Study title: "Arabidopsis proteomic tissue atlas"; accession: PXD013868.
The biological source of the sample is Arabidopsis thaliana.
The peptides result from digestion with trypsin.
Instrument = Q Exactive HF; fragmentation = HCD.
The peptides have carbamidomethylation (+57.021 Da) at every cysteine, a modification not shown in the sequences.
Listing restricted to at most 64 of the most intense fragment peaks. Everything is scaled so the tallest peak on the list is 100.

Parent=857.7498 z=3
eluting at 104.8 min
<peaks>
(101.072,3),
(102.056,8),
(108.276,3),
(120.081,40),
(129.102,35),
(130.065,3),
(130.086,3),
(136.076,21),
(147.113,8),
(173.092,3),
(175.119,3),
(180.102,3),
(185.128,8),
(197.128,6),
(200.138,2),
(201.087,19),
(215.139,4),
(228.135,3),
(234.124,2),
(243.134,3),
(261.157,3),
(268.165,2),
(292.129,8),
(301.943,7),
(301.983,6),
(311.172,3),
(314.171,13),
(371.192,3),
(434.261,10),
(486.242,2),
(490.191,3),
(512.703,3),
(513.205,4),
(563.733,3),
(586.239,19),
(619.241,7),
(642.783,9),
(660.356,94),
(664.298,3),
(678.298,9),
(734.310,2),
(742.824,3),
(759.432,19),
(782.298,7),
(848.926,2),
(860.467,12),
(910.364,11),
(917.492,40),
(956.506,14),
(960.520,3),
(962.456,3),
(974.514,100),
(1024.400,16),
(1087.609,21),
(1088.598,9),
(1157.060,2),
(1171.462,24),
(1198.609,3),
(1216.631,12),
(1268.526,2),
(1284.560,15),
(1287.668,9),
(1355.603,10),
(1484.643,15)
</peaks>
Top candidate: KMDDEYQNFLAELGGTVPESSLK
Estimated probability: 0.99
Could also be: none found
Elemental formula: C112H175N27O40S
Precursor mass error: +2.5 ppm
Share of listed intensity explained: 91%
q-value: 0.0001
Precursor neutral mass: 2570.228 Da
Order not fixed by the main ion series: K1-D4, P18-E19, S20-L22
Labelled peaks: 974.514 y10, 660.356 y6, 917.492 y9, 120.081 immonium F, 129.102 y1-H2O, 1171.462 b9, 136.076 immonium Y, 1087.609 y11, 201.087 internal-AE, 759.432 y7, 586.239 b9^2+, 1024.400 b8, 1284.560 b10, 1484.643 b12, 956.506 y10-H2O, 314.171 internal-LAE, 1216.631 y12, 860.467 y8, 910.364 b7, 434.261 y4, 1355.603 b11, 1287.668 y13, 678.298 b11^2+, 642.783 b10^2+, 185.128 internal-LA, 147.113 y1, 102.056 immonium E, 292.129 internal-YQ, 782.298 b6, 619.241 b5, 197.128 internal-VP, 215.139 internal-EL-CO, 243.134 internal-EL, 371.192 internal-AELG, 742.824 b12^2+, 101.072 immonium Q, 512.703 b8^2+, 130.086 y1-NH3, 261.157 internal-FL, 228.135 internal-LGG, 173.092 internal-AE-CO, 1198.609 y12-H2O, 490.191 b4, 734.310 b12-NH3^2+